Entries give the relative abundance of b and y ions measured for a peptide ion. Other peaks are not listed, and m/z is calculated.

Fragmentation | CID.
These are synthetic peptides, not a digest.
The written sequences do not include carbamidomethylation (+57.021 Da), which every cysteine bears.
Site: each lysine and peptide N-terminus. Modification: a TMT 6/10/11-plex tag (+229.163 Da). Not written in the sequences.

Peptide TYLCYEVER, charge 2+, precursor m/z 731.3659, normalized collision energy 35
304.162;3 = y2
331.218;18 = b1
403.230;45 = y3
484.729;3 = y7^2
494.281;34 = b2
532.273;5 = y4
607.365;32 = b3
695.336;20 = y5
767.396;42 = b4
855.367;27 = y6
930.459;29 = b5
968.451;36 = y7
1059.502;100 = b6
1131.514;54 = y8
1158.570;38 = b7
1287.613;52 = b8

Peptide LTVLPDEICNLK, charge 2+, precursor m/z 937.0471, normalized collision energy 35
343.254;8 = b1
376.276;7 = y1
444.302;16 = b2
489.360;3 = y2
543.370;34 = b3
603.403;4 = y3
656.454;51 = b4
753.507;1 = b5
763.433;9 = y4
868.534;24 = b6
876.517;7 = y5
997.577;6 = b7
1005.560;24 = y6
1110.661;5 = b8
1120.587;5 = y7
1217.640;100 = y8
1270.691;2 = b9
1330.724;29 = y9
1384.734;3 = b10
1429.792;8 = y10
1497.818;7 = b11
1530.840;15 = y11

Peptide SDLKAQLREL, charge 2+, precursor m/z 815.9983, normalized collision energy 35
329.698;38 = y5^2
417.246;5 = y3
432.229;25 = b2
487.308;2 = b5^2
530.330;5 = y4
543.845;43 = y7^2
545.313;5 = b3
551.337;8 = b6^2
600.387;62 = y8^2
607.879;10 = b7^2
658.388;10 = y5
685.930;100 = b8^2
729.425;18 = y6
750.451;48 = b9^2
902.571;8 = b4
973.608;2 = b5
1086.683;5 = y7
1101.667;5 = b6
1199.767;20 = y8
1314.794;2 = y9